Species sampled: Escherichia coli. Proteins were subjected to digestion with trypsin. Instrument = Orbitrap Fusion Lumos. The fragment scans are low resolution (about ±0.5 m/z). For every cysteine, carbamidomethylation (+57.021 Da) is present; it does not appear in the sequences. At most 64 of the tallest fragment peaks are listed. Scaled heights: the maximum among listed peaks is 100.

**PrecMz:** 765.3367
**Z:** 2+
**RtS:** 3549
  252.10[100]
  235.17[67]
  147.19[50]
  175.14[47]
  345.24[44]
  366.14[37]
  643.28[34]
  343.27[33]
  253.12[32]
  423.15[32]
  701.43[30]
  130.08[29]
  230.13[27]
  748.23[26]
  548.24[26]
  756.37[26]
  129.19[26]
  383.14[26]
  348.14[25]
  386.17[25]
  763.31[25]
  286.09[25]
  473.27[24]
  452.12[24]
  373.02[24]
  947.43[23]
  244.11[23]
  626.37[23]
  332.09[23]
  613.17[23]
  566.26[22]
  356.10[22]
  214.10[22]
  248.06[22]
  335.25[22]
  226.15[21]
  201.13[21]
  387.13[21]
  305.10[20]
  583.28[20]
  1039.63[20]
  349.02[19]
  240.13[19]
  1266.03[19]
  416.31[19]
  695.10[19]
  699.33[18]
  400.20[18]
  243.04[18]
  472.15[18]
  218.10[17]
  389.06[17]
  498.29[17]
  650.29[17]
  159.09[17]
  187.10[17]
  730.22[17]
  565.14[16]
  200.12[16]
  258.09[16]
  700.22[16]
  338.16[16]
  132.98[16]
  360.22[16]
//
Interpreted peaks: 147.19 [y1 +K] | 335.25 [y3 +GM] | 695.10 [y6 +LCS] | 348.14 [y6++] | 947.43 [y8 +HD] | 252.10 [b2 +NH] | 383.14 [b3 +M] | 583.28 [b5 +SL] | 129.19 [y1-H2O] | 130.08 [y1-NH3] | 235.17 [b2-NH3] | 366.14 [b3-NH3] | 452.12 [b4-H2O] | 566.26 [b5-NH3] | 565.14 [b5-H2O or y5-NH3] | 756.37 [prec-H2O++]
What it could be:
#1 NHMSLHDLCSGMK - firm, 99%
Mods: only the fixed ones
Elemental formula: C61H100N20O20S3
Precursor mass error: +0.2 ppm
Bonds covered: 6 of 12
Residues whose order the peaks leave open: N1-H2, S4-L5, H6-D7, L8-S10, G11-M12